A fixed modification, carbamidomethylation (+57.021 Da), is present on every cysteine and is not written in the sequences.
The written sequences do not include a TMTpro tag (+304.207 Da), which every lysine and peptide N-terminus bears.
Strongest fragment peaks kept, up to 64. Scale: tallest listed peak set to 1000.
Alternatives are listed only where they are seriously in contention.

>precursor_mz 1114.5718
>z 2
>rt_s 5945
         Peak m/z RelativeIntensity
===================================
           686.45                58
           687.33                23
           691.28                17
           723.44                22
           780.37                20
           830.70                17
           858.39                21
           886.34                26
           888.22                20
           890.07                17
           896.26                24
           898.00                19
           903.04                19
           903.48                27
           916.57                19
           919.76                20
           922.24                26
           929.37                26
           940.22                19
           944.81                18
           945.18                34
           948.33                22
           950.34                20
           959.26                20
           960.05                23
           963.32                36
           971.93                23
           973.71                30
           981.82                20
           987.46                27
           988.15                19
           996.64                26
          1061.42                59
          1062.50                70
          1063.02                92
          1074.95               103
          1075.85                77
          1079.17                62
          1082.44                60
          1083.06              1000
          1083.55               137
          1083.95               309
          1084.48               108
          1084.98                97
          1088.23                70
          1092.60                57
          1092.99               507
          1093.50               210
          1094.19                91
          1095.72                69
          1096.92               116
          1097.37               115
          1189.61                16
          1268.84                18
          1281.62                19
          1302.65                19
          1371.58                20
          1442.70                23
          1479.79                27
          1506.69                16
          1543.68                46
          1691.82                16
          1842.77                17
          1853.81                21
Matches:
* AAFEGM[+15.9949]LCGLGDALDVLR: 0.90
Modifications: oxidation on M6
Theoretical neutral mass: 2227.1302 Da
Precursor mass error: -0.5 ppm
Matched intensity: 3%
Cleavages seen: 3 of 17
Measured neutral mass: 2227.129 Da
Stretches of unproven order: A1-E4, G5-L10, G11-D12, A13-R18
Fragment matches: y6 (686.45), y6 M+1 (687.33), b4 (723.44), y8 (858.39)

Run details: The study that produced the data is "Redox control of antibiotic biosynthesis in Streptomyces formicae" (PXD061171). The sample derives from Streptomyces formicae. The sample: material: whole-cell biomass; medium: SFM agar; time: 5 days growth. Digestion of the proteins employed trypsin. The peptide ions were fragmented by CID; the mass spectrometer was Orbitrap Eclipse. Fragment m/z values are accurate only to about 0.5.